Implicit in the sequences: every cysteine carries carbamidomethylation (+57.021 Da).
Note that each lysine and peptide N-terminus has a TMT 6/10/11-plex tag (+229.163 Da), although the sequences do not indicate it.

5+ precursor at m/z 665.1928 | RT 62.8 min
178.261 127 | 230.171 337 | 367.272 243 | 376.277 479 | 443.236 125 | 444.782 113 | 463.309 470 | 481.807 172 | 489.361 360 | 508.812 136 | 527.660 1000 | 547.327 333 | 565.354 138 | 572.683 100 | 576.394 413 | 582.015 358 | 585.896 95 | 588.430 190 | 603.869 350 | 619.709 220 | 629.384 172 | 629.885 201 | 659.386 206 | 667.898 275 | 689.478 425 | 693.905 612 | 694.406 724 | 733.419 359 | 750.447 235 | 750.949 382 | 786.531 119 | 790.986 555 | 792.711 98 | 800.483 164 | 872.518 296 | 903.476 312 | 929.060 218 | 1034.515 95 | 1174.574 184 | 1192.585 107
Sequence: EKPKPTPDYLMQLMNDKK
Confidence: 0.99
Other possibilities: -
Modifications: only the fixed ones | Elemental formula: C136[13C]20H258N29[15N]5O39S2 | Precursor mass error: +1.9 ppm | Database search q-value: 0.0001
Fragment annotation: whole tag = 230.171, y2++ = 367.272, y1 = 376.277, y4++ = 481.807, b8+++ = 527.660, y5++ = 547.327, b9+++ = 582.015, b4++ = 585.896, y6++ = 603.869, b10+++ = 619.709, y7-NH3++ = 659.386, y7++ = 667.898, y8++ = 733.419, b8++ = 790.986, b9++ = 872.518, b10++ = 929.060

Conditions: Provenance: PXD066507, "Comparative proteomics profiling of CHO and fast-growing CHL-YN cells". Sample from Cricetulus griseus. RIPA lysis, DTT/iodoacetamide, SP3 cleanup, on-bead trypsin digestion, TMT10plex labelling, pooling, basic reversed-phase fractionation into 24 fractions; nanoLC C18 90 min gradient, Orbitrap Fusion Lumos, data-dependent top-15 HCD MS2. Sample conditions: tmt channels: CHO-K1-IgG cells, CHL-YN-IgG cells, lung tissue (triplicates); fraction: 24. The proteins underwent trypsin digestion. Instrument and fragmentation method: Orbitrap Fusion Lumos, HCD.